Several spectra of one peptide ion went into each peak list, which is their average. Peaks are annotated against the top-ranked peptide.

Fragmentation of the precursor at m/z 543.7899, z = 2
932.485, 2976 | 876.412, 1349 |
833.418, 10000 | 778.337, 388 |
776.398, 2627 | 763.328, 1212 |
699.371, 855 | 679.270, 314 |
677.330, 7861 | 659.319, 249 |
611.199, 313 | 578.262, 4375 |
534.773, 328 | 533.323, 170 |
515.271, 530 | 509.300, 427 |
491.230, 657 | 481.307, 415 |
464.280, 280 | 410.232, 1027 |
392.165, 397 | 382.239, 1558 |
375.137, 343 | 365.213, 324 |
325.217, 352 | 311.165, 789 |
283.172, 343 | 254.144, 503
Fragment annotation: 392.165 -> y3, 491.230 -> y4, 578.262 -> y5, 677.330 -> y6, 776.398 -> y7, 833.418 -> y8, 932.485 -> y9, 515.271 -> y10²⁺, 254.144 -> b3, 311.165 -> b4, 410.232 -> b5, 509.300 -> b6, 375.137 -> y3-NH3, 659.319 -> y6-H2O, 283.172 -> a4, 382.239 -> a5, 481.307 -> a6, 534.773 -> precursor-H2O²⁺
Sequence: GPVGVVSVC[+57.0215]GR
Confidence: 99%
Alternative assignments: none found
PTMs: carbamidomethylation on C9 | Molecular formula: C45H79N15O14S | Calculated monoisotopic mass: 1085.5652 Da | Matched intensity: 86% | Order not fixed by the main ion series: C9-R11

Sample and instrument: The biological material was derived from Zea mays. These are CID spectra.